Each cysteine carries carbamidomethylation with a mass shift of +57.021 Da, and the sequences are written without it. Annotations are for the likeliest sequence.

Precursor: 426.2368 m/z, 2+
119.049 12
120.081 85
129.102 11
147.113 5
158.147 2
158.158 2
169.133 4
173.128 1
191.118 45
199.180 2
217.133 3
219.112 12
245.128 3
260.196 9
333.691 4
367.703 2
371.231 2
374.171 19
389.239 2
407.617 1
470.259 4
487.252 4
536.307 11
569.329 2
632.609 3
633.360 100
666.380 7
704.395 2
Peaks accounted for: {"147.113": "y1+ +K", "260.196": "y2+ +I", "389.239": "y3+ +E", "536.307": "y4+ +F", "633.360": "y5+ +P", "704.395": "y6+ +A", "219.112": "b2+ +FA", "129.102": "y1-H2O+", "371.231": "y3-H2O+", "191.118": "a2+", "217.133": "int. PF-CO", "245.128": "int. PF", "374.171": "int. PFE", "487.252": "int. PFEI", "120.081": "imm. F"}
Best candidate: FAPFEIK (0.99)
Precursor mass error: +0.2 ppm | Intensity explained: 87% | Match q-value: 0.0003 | Neutral mass: 850.459 Da | Residues the ladder does not order: none

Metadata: Sampled organism(s): Homo sapiens. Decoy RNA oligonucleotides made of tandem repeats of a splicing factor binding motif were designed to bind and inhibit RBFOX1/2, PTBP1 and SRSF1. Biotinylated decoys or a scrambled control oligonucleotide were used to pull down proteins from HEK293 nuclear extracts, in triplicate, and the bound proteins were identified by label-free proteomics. Sample conditions: strain: HEK293; material: nuclear extract; extract: biotinylated RNA oligonucleotide pull-down. Digestion was done with trypsin. Spectra from Q Exactive. Note that fragments of known charge are reported as if singly charged.